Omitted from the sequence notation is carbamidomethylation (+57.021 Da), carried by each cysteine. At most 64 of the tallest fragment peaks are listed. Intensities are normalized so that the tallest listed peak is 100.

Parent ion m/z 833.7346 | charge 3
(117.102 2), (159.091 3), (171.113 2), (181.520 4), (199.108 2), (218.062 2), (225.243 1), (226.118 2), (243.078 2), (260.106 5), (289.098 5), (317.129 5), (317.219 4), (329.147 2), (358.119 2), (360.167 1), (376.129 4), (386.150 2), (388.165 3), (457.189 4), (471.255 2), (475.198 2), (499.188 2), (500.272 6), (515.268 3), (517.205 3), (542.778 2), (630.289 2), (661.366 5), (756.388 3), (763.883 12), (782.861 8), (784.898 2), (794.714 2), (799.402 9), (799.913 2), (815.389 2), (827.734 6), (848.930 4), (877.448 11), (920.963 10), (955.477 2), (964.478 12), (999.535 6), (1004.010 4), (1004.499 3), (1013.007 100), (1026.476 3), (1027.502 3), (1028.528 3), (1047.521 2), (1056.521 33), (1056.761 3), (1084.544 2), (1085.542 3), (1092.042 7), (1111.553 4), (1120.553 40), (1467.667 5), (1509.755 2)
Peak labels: {"y9": 999.535, "y9^2": 500.272, "y14^2": 763.883, "y15^2 +A": 799.402, "y16^2 +V": 848.930, "y17^2 +G": 877.448, "y18^2 +S": 920.963, "y19^2 +S": 964.478, "y20^2 +P": 1013.007, "y21^2 +S": 1056.521, "y22^2 +A": 1092.042, "y23^2 +G": 1120.553, "b2 +VC": 260.106, "b3 +G": 317.129, "b4 +A": 388.165, "b5 +S": 475.198, "y19-H2O^2": 955.477, "y20-NH3^2": 1004.499, "y21-H2O^2": 1047.521, "y23-H2O^2": 1111.553, "b5-H2O": 457.189, "b21-H2O^2": 1026.476, "parent-H2O^3": 827.734, "internal VA": 171.113, "internal PT": 199.108, "internal CG": 218.062, "internal CGA": 289.098, "internal PSSG": 329.147, "internal CGAS": 376.129}
Putative IDs:
1. VCGASPSSGVAPVSEDSRPTQAPSR (prob. 99%)
Precursor mass error: +0.0 ppm | Share of listed intensity explained: 78% | From protein: RNA recognition motif-containing protein (TGME49_254210, S8FAB3) | Taxon: Toxoplasma gondii | Measured neutral mass: 2498.182 Da | Residues the ladder does not order: V1-C2, P12-D16, S17-R25

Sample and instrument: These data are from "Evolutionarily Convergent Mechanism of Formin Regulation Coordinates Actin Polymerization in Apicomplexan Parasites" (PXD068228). This one is from Toxoplasma gondii ME49. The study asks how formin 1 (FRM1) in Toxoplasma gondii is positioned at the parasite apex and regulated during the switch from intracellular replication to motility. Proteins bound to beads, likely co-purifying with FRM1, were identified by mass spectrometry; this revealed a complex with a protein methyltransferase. For digestion, trypsin was used. The instrument used was Orbitrap Eclipse.